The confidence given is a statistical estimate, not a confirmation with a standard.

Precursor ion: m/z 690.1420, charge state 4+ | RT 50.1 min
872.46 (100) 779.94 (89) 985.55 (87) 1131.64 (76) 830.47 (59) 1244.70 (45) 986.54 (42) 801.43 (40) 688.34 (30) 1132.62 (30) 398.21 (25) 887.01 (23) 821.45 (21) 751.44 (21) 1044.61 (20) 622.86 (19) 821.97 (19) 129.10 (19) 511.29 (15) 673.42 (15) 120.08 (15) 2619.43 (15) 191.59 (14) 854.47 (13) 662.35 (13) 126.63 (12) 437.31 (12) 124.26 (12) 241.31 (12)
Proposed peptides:
- KAMLEDIAILTGGTVISEELGLKLDK (0.90)
PTMs: none
Elemental formula: C122H213N29O40S
Monoisotopic mass: 2756.5245 Da
Precursor mass error: +5.2 ppm
Explained intensity: 81%
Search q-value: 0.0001
Observed mass: 2756.539 Da
Fragment assignments: {"129.10": "y_1-H2O+", "622.86": "y_11++", "673.42": "y_6+", "688.34": "b_6+", "751.44": "y_14++", "779.94": "y_15++", "801.43": "b_7+", "821.45": "y_16-H2O++", "821.97": "y_16-NH3++", "830.47": "y_16++", "854.47": "b_8-H2O+", "872.46": "b_8+", "887.01": "y_17++", "985.55": "b_9+", "986.54": "b_19++", "1044.61": "y_9+", "1131.64": "y_10+", "1244.70": "y_11+"}

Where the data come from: Taxonomy: Desulfofundulus sp. TPOSR. Sample conditions: strain: TPOSR (DSM 110707); genome: GCF_011393055.1; material: cells; treatment: lactate (20 mM) as electron donor; time: mid-exponential phase. The peptides come from proteins digested with trypsin. Mass spectrometer: Orbitrap Exploris 480. Fragmentation method: HCD.